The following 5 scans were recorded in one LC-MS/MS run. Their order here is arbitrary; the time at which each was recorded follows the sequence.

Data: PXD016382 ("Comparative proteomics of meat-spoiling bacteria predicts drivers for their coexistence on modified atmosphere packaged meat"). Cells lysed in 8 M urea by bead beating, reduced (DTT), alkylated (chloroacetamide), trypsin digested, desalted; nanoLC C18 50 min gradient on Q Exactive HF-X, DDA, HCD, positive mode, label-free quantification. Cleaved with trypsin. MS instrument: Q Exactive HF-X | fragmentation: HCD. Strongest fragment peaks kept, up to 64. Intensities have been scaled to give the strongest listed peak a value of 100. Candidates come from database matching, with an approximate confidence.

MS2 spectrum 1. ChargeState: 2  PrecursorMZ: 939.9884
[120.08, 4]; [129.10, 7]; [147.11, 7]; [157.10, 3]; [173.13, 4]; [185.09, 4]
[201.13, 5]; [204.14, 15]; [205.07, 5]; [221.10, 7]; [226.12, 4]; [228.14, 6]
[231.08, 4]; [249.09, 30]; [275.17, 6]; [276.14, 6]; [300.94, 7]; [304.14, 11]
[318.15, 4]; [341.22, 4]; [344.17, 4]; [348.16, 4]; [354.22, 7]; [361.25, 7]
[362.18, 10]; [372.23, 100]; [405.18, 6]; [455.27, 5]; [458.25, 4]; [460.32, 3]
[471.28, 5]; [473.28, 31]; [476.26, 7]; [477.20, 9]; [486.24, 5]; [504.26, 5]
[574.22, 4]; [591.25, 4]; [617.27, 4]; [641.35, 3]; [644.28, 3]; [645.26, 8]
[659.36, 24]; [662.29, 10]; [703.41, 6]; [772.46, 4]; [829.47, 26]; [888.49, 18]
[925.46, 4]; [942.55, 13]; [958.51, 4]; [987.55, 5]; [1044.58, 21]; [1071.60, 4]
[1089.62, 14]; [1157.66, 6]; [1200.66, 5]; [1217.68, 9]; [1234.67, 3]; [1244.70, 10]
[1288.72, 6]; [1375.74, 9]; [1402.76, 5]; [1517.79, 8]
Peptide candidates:
  M[Oxidation]TLDNAQFLGIWTPAGK (confidence 0.99)
Identified fragments:
[120.08, 4] "Imm-F"; [129.10, 7] "y1-H2O"; [147.11, 7] "y1"; [157.10, 3] "unassigned"; [173.13, 4] "unassigned"; [185.09, 4] "b2-CH4SO"
[201.13, 5] "unassigned"; [204.14, 15] "y2"; [205.07, 5] "unassigned"; [221.10, 7] "a2"; [226.12, 4] "internal-PAG"; [228.14, 6] "unassigned"
[231.08, 4] "b2-H2O"; [249.09, 30] "b2"; [275.17, 6] "y3"; [276.14, 6] "unassigned"; [300.94, 7] "unassigned"; [304.14, 11] "unassigned"
[318.15, 4] "unassigned"; [341.22, 4] "unassigned"; [344.17, 4] "b3-H2O"; [348.16, 4] "unassigned"; [354.22, 7] "y4-H2O"; [361.25, 7] "unassigned"
[362.18, 10] "b3"; [372.23, 100] "y4"; [405.18, 6] "unassigned"; [455.27, 5] "y5-H2O"; [458.25, 4] "internal-GIWT"; [460.32, 3] "unassigned"
[471.28, 5] "unassigned"; [473.28, 31] "y5"; [476.26, 7] "unassigned"; [477.20, 9] "b4"; [486.24, 5] "unassigned"; [504.26, 5] "unassigned"
[574.22, 4] "b5-NH3"; [591.25, 4] "b5"; [617.27, 4] "unassigned"; [641.35, 3] "y6-H2O"; [644.28, 3] "b6-H2O"; [645.26, 8] "b6-NH3"
[659.36, 24] "y6"; [662.29, 10] "b6"; [703.41, 6] "unassigned"; [772.46, 4] "unassigned"; [829.47, 26] "y8"; [888.49, 18] "unassigned"
[925.46, 4] "unassigned"; [942.55, 13] "y9"; [958.51, 4] "unassigned"; [987.55, 5] "unassigned"; [1044.58, 21] "unassigned"; [1071.60, 4] "y10-H2O"
[1089.62, 14] "y10"; [1157.66, 6] "unassigned"; [1200.66, 5] "y11-NH3"; [1217.68, 9] "y11"; [1234.67, 3] "unassigned"; [1244.70, 10] "unassigned"
[1288.72, 6] "y12"; [1375.74, 9] "unassigned"; [1402.76, 5] "y13"; [1517.79, 8] "y14"
Further peaks fit a co-eluting peptide: SIM[Oxidation]GVMSLGVGQGADVTIK (2+), giving b2 201.13, b3 348.16, y3 361.25, b4 405.18, y4 460.32, b5 504.26, y7 703.41, y9 888.49, y10 987.55, y11 1044.58, y12 1157.66, y13 1244.70, y14 1375.74
RT (min): 58.5

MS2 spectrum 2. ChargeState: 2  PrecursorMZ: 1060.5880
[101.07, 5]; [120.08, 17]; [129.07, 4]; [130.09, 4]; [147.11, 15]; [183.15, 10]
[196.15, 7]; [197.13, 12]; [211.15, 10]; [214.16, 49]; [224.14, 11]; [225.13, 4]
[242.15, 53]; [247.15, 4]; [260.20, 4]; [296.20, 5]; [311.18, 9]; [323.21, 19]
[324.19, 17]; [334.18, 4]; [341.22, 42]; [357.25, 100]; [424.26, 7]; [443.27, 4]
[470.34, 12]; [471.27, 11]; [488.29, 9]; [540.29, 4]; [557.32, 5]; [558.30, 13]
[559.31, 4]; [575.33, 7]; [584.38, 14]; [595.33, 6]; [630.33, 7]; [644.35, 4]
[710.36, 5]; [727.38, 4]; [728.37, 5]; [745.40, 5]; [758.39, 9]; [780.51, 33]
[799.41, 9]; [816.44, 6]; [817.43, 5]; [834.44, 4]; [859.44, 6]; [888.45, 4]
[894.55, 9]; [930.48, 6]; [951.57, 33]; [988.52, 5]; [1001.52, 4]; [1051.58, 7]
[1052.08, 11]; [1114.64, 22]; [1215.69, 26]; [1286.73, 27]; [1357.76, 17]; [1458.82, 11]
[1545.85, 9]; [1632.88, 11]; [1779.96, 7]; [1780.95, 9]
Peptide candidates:
  QIVFSSTAATYGNPVNIPIK (confidence 0.99)
Identified fragments:
[101.07, 5] "a1"; [120.08, 17] "Imm-F"; [129.07, 4] "unassigned"; [130.09, 4] "y1-NH3"; [147.11, 15] "y1"; [183.15, 10] "internal-IP-CO"
[196.15, 7] "unassigned"; [197.13, 12] "internal-PV"; [211.15, 10] "internal-IP"; [214.16, 49] "a2"; [224.14, 11] "b2-H2O"; [225.13, 4] "b2-NH3"
[242.15, 53] "b2"; [247.15, 4] "internal-VF"; [260.20, 4] "y2"; [296.20, 5] "unassigned"; [311.18, 9] "internal-NPV"; [323.21, 19] "b3-H2O"
[324.19, 17] "b3-NH3"; [334.18, 4] "internal-VFS"; [341.22, 42] "b3"; [357.25, 100] "y3"; [424.26, 7] "internal-PVNI"; [443.27, 4] "unassigned"
[470.34, 12] "y4"; [471.27, 11] "b4-NH3"; [488.29, 9] "b4"; [540.29, 4] "unassigned"; [557.32, 5] "b5-H2O"; [558.30, 13] "b5-NH3"
[559.31, 4] "unassigned"; [575.33, 7] "b5"; [584.38, 14] "y5"; [595.33, 6] "unassigned"; [630.33, 7] "unassigned"; [644.35, 4] "b6-H2O"
[710.36, 5] "unassigned"; [727.38, 4] "unassigned"; [728.37, 5] "unassigned"; [745.40, 5] "b7-H2O"; [758.39, 9] "unassigned"; [780.51, 33] "y7"
[799.41, 9] "unassigned"; [816.44, 6] "b8-H2O"; [817.43, 5] "b8-NH3"; [834.44, 4] "b8"; [859.44, 6] "unassigned"; [888.45, 4] "b9-NH3"
[894.55, 9] "y8"; [930.48, 6] "unassigned"; [951.57, 33] "y9"; [988.52, 5] "b10-H2O"; [1001.52, 4] "unassigned"; [1051.58, 7] "precursor-H2O++"
[1052.08, 11] "precursor-H2O++ 13C"; [1114.64, 22] "y10"; [1215.69, 26] "y11"; [1286.73, 27] "y12"; [1357.76, 17] "y13"; [1458.82, 11] "y14"
[1545.85, 9] "y15"; [1632.88, 11] "y16"; [1779.96, 7] "y17"; [1780.95, 9] "unassigned"
RT (min): 54.9

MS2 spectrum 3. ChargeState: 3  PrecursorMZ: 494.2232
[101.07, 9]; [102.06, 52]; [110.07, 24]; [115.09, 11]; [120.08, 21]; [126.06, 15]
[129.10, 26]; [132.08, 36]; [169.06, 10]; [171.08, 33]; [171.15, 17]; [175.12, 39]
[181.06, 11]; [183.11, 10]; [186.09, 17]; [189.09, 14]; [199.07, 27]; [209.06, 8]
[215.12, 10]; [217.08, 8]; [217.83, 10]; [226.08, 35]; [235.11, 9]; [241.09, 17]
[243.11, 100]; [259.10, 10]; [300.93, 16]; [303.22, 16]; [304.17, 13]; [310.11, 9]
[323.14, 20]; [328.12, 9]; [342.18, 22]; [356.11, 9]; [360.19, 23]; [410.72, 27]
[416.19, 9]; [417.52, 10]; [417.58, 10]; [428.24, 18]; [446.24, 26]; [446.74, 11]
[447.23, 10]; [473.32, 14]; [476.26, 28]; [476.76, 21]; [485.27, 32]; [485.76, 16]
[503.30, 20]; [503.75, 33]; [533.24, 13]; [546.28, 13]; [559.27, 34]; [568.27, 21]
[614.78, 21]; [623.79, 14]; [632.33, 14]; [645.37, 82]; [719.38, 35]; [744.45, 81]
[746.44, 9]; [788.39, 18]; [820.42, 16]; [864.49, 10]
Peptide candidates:
  ESEEDATSEAEKR (confidence 0.99)
Identified fragments:
[101.07, 9] "unassigned"; [102.06, 52] "a1"; [110.07, 24] "unassigned"; [115.09, 11] "unassigned"; [120.08, 21] "unassigned"; [126.06, 15] "unassigned"
[129.10, 26] "unassigned"; [132.08, 36] "unassigned"; [169.06, 10] "unassigned"; [171.08, 33] "unassigned"; [171.15, 17] "unassigned"; [175.12, 39] "y1"
[181.06, 11] "unassigned"; [183.11, 10] "unassigned"; [186.09, 17] "unassigned"; [189.09, 14] "a2"; [199.07, 27] "b2-H2O"; [209.06, 8] "unassigned"
[215.12, 10] "unassigned"; [217.08, 8] "b2"; [217.83, 10] "unassigned"; [226.08, 35] "unassigned"; [235.11, 9] "unassigned"; [241.09, 17] "unassigned"
[243.11, 100] "unassigned"; [259.10, 10] "unassigned"; [300.93, 16] "unassigned"; [303.22, 16] "y2"; [304.17, 13] "unassigned"; [310.11, 9] "unassigned"
[323.14, 20] "unassigned"; [328.12, 9] "b3-H2O"; [342.18, 22] "unassigned"; [356.11, 9] "unassigned"; [360.19, 23] "y6++"; [410.72, 27] "y7++"
[416.19, 9] "unassigned"; [417.52, 10] "unassigned"; [417.58, 10] "unassigned"; [428.24, 18] "unassigned"; [446.24, 26] "y8++"; [446.74, 11] "unassigned"
[447.23, 10] "unassigned"; [473.32, 14] "unassigned"; [476.26, 28] "unassigned"; [476.76, 21] "unassigned"; [485.27, 32] "unassigned"; [485.76, 16] "unassigned"
[503.30, 20] "y4"; [503.75, 33] "y9++"; [533.24, 13] "unassigned"; [546.28, 13] "unassigned"; [559.27, 34] "y10-H2O++"; [568.27, 21] "y10++"
[614.78, 21] "unassigned"; [623.79, 14] "y11-H2O++"; [632.33, 14] "y5"; [645.37, 82] "unassigned"; [719.38, 35] "y6"; [744.45, 81] "unassigned"
[746.44, 9] "unassigned"; [788.39, 18] "unassigned"; [820.42, 16] "y7"; [864.49, 10] "unassigned"
RT (min): 24.5

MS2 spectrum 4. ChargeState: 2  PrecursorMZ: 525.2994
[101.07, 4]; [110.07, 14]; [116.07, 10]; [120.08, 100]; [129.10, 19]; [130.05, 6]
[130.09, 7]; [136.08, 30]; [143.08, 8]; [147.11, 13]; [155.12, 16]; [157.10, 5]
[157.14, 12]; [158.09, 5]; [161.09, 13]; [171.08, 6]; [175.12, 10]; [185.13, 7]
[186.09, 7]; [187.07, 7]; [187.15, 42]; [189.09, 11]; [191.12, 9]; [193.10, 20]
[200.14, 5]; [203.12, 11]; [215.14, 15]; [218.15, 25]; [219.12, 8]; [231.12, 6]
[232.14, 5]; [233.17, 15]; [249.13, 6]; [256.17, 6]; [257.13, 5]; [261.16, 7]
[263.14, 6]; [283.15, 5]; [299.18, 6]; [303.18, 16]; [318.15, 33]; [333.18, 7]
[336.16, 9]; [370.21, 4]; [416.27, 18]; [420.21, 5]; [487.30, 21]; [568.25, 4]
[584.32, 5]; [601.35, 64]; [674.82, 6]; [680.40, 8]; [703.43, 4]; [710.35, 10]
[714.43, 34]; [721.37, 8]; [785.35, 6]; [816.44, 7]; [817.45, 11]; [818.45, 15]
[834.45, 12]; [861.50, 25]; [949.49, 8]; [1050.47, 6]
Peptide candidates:
  STFLNAIAGR (confidence 0.99)
Identified fragments:
[101.07, 4] "unassigned"; [110.07, 14] "unassigned"; [116.07, 10] "unassigned"; [120.08, 100] "Imm-F"; [129.10, 19] "unassigned"; [130.05, 6] "unassigned"
[130.09, 7] "unassigned"; [136.08, 30] "unassigned"; [143.08, 8] "unassigned"; [147.11, 13] "unassigned"; [155.12, 16] "unassigned"; [157.10, 5] "unassigned"
[157.14, 12] "internal-AI-CO"; [158.09, 5] "y1-NH3"; [161.09, 13] "a2"; [171.08, 6] "b2-H2O"; [175.12, 10] "y1"; [185.13, 7] "internal-AI"
[186.09, 7] "internal-NA"; [187.07, 7] "unassigned"; [187.15, 42] "unassigned"; [189.09, 11] "b2"; [191.12, 9] "unassigned"; [193.10, 20] "unassigned"
[200.14, 5] "unassigned"; [203.12, 11] "unassigned"; [215.14, 15] "unassigned"; [218.15, 25] "unassigned"; [219.12, 8] "unassigned"; [231.12, 6] "internal-TF-H2O"
[232.14, 5] "y2"; [233.17, 15] "internal-FL-CO"; [249.13, 6] "internal-TF"; [256.17, 6] "internal-AIA"; [257.13, 5] "unassigned"; [261.16, 7] "internal-FL"
[263.14, 6] "unassigned"; [283.15, 5] "unassigned"; [299.18, 6] "internal-LNA"; [303.18, 16] "y3"; [318.15, 33] "b3-H2O"; [333.18, 7] "unassigned"
[336.16, 9] "b3"; [370.21, 4] "internal-NAIA"; [416.27, 18] "y4"; [420.21, 5] "unassigned"; [487.30, 21] "y5"; [568.25, 4] "unassigned"
[584.32, 5] "y6-NH3"; [601.35, 64] "y6"; [674.82, 6] "unassigned"; [680.40, 8] "unassigned"; [703.43, 4] "unassigned"; [710.35, 10] "unassigned"
[714.43, 34] "y7"; [721.37, 8] "unassigned"; [785.35, 6] "unassigned"; [816.44, 7] "unassigned"; [817.45, 11] "unassigned"; [818.45, 15] "b8"
[834.45, 12] "unassigned"; [861.50, 25] "y8"; [949.49, 8] "unassigned"; [1050.47, 6] "unassigned"
RT (min): 50.6

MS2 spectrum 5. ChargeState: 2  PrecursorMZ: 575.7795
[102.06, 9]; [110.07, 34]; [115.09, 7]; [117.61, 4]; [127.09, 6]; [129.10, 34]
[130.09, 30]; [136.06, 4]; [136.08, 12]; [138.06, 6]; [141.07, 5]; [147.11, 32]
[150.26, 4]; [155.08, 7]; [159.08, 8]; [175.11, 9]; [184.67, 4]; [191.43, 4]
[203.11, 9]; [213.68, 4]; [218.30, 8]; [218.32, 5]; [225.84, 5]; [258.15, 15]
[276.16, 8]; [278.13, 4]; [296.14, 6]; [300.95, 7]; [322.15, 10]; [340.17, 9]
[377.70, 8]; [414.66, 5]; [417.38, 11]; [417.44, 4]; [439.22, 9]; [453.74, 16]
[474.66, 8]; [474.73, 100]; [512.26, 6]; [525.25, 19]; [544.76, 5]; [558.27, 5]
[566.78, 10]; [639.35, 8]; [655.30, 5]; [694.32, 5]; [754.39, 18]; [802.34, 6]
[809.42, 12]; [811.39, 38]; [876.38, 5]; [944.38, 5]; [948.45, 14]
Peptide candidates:
  TTHGDISYEK (confidence 0.99)
Identified fragments:
[102.06, 9] "Imm-E"; [110.07, 34] "Imm-H"; [115.09, 7] "unassigned"; [117.61, 4] "unassigned"; [127.09, 6] "unassigned"; [129.10, 34] "y1-H2O"
[130.09, 30] "y1-NH3"; [136.06, 4] "unassigned"; [136.08, 12] "Imm-Y"; [138.06, 6] "unassigned"; [141.07, 5] "unassigned"; [147.11, 32] "y1"
[150.26, 4] "unassigned"; [155.08, 7] "unassigned"; [159.08, 8] "unassigned"; [175.11, 9] "a2"; [184.67, 4] "unassigned"; [191.43, 4] "unassigned"
[203.11, 9] "b2"; [213.68, 4] "unassigned"; [218.30, 8] "unassigned"; [218.32, 5] "unassigned"; [225.84, 5] "unassigned"; [258.15, 15] "y2-H2O"
[276.16, 8] "y2"; [278.13, 4] "internal-THG-H2O"; [296.14, 6] "internal-THG"; [300.95, 7] "unassigned"; [322.15, 10] "b3-H2O"; [340.17, 9] "b3"
[377.70, 8] "unassigned"; [414.66, 5] "unassigned"; [417.38, 11] "unassigned"; [417.44, 4] "unassigned"; [439.22, 9] "y3"; [453.74, 16] "unassigned"
[474.66, 8] "unassigned"; [474.73, 100] "y8++"; [512.26, 6] "unassigned"; [525.25, 19] "y9++"; [544.76, 5] "unassigned"; [558.27, 5] "unassigned"
[566.78, 10] "unassigned"; [639.35, 8] "y5"; [655.30, 5] "unassigned"; [694.32, 5] "b7-H2O"; [754.39, 18] "unassigned"; [802.34, 6] "unassigned"
[809.42, 12] "unassigned"; [811.39, 38] "y7"; [876.38, 5] "unassigned"; [944.38, 5] "unassigned"; [948.45, 14] "y8"
RT (min): 24.5